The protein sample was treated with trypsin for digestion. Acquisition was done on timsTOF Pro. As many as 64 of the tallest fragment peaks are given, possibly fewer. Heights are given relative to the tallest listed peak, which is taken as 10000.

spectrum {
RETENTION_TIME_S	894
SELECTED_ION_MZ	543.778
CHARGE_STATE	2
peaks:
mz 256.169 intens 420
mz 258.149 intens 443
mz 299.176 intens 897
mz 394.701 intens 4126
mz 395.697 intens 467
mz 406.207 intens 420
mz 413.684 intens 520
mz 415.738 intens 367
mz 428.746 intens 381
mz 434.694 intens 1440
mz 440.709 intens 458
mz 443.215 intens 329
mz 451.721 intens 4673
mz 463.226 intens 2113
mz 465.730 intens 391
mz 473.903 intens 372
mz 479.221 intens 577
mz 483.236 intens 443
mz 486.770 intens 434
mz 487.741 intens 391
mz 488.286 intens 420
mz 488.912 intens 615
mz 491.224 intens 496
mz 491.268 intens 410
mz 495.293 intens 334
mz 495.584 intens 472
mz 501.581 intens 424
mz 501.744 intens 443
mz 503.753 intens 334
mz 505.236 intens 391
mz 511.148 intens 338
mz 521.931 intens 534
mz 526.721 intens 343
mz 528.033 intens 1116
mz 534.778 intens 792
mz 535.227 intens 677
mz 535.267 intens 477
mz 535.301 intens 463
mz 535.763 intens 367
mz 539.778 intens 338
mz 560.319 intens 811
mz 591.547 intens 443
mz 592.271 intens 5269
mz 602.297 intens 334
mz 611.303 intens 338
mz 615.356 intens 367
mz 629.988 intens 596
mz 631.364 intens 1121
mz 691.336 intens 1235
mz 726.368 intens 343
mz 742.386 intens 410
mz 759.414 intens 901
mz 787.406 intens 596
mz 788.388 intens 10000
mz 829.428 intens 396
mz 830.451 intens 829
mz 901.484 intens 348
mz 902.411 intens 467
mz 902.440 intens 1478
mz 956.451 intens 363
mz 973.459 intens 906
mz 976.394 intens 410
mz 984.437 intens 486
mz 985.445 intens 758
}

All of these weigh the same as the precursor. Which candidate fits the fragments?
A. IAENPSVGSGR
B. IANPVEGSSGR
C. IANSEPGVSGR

The answer is B.

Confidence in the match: 0.99
Annotated peaks: 299.176: b3; 394.701: y8 2+; 406.207: y4; 443.215: y9-NH3 2+; 451.721: y9 2+; 463.226: y5; 495.293: b5; 534.778: prec-H2O 2+; 535.267: prec-NH3 2+; 592.271: y6; 691.336: y7; 788.388: y8; 902.440: y9; 956.451: y10-NH3; 973.459: y10